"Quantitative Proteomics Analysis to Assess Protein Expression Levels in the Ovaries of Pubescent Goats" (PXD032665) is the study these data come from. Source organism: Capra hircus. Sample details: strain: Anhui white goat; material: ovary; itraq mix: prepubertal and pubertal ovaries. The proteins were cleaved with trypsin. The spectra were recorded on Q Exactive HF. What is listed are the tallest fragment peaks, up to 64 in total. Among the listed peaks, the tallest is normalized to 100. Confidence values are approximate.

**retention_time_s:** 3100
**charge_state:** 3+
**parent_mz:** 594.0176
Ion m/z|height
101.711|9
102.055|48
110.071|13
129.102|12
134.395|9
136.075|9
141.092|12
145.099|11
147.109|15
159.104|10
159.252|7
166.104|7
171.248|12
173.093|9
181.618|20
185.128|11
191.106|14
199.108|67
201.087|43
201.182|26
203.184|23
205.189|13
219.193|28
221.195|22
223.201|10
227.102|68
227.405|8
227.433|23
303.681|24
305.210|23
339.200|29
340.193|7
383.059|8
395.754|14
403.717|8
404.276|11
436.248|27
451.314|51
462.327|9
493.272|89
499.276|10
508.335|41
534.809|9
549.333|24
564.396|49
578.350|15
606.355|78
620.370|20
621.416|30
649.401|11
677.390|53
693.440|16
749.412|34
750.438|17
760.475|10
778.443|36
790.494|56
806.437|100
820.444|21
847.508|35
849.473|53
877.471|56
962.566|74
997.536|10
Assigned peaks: 102.06 (immonium E), 305.21 (cleaved tag), 395.75 (y4 2+), 451.31 (y1), 493.27 (b1), 564.40 (y2), 606.36 (b2), 649.40 (a3), 677.39 (b3), 693.44 (y3), 778.44 (a4), 790.49 (y4), 806.44 (b4), 849.47 (a5), 877.47 (b5)
ID: (itraq8)-M(cam)IAEAIPELK(itraq8) - favoured
Neutral mass: 1779.031 Da